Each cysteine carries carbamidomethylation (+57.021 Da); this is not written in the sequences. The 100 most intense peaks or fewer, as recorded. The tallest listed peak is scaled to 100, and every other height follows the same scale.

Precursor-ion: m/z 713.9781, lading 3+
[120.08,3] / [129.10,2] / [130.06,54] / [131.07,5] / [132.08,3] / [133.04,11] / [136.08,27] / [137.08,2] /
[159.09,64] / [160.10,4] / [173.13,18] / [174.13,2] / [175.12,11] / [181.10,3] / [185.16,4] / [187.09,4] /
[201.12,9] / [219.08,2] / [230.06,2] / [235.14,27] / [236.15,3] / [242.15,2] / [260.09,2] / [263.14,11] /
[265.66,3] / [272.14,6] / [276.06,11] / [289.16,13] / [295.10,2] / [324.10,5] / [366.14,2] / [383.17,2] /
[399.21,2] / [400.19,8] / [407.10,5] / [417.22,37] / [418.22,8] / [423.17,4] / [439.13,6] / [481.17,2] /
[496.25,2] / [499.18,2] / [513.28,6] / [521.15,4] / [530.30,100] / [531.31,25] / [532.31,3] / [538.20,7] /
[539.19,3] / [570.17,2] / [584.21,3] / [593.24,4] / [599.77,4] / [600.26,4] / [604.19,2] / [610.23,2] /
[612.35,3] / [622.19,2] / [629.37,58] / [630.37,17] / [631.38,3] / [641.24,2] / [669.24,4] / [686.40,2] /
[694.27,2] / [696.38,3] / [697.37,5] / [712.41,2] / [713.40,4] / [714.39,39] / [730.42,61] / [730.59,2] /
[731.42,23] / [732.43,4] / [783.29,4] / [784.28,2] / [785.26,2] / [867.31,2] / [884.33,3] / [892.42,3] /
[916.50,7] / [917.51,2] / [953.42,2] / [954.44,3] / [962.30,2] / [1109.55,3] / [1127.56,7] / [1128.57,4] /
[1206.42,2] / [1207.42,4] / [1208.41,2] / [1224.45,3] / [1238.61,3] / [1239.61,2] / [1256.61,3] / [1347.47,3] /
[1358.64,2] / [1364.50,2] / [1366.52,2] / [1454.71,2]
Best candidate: VYCDMNTEN(-17.03)GGWTVIQNR
Confidence in the match: likely, 70%
Measured neutral mass: 2138.912 Da
Annotation:
- imm(C(cam)), 133.04
- imm(Y), 136.08
- imm(Y) 13C, 137.08
- imm(W), 159.09
- imm(W) 13C, 160.10
- internal-TV-28, 173.13
- internal-TV-28 13C, 174.13
- y1, 175.12
- internal-TV, 201.12
- a2, 235.14
- a2 13C, 236.15
- internal-IQ, 242.15
- b2, 263.14
- y4^2, 265.66
- y2-17, 272.14
- internal-CD, 276.06
- y2, 289.16
- internal-YC, 324.10
- y3-18, 399.21
- y3-17, 400.19
- y3, 417.22
- y3 13C, 418.22
- b3, 423.17
- internal-YCD, 439.13
- y4-17, 513.28
- internal-CDMN, 521.15
- y4, 530.30
- y4 13C, 531.31
- y4 13C2, 532.31
- b4, 538.20
- internal-YCDM, 570.17
- y5-17, 612.35
- y5, 629.37
- y5 13C, 630.37
- y5 13C2, 631.38
- a5, 641.24
- b5, 669.24
- y6, 730.42
- y6 13C, 731.42
- y6 13C2, 732.43
- b6, 783.29
- b6 13C, 784.28
- b7-17, 867.31
- b7, 884.33
- y7, 916.50
- y7 13C, 917.51
- y10-18, 1109.55
- y10, 1127.56
- y10 13C, 1128.57
- b11-18, 1206.42
- y11, 1256.61

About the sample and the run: Species of origin: Homo sapiens. Recorded for this sample: material: L-PRF conditioned medium; extract: conditioned medium, 3 kDa ultrafiltration. Protein digestion was performed with trypsin. Peptides were fragmented with HCD and the spectra were recorded on LTQ Orbitrap Elite.